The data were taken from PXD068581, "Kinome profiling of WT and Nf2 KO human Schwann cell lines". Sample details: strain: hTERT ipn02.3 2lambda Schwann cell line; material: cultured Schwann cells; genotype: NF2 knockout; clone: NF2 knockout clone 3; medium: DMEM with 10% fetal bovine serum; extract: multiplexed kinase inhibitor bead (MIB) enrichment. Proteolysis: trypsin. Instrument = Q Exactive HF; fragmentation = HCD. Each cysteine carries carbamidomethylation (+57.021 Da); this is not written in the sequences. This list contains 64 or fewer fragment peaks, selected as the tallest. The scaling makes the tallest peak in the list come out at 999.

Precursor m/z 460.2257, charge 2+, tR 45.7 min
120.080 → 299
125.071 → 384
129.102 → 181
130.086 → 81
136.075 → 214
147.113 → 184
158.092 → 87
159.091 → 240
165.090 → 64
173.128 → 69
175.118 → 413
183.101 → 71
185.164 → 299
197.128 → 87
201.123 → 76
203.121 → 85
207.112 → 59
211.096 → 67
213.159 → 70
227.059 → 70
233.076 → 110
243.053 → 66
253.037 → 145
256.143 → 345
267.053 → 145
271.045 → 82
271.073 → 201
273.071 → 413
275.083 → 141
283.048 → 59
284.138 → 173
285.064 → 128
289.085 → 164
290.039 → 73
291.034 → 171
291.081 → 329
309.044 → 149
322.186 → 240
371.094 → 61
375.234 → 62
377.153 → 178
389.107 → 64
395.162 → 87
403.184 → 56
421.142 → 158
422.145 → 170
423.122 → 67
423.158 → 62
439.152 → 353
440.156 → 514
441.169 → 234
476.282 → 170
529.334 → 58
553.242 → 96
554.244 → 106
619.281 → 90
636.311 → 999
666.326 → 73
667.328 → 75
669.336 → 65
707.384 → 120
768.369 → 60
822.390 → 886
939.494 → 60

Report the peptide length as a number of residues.
Length: 7 residues.

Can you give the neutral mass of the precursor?
Computed: 918.437 Da. Method: (m/z − 1.00728) × 2.

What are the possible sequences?
PWCTSLR (confidence 99%)

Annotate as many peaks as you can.
175.118  y1
375.234  y3
476.282  y4
636.311  y5
822.390  y6
284.138  b2
158.092  y1-NH3
619.281  y5-NH3
403.184  y6-NH3++
256.143  a2
159.091  imm(W)

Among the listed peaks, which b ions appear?
b2.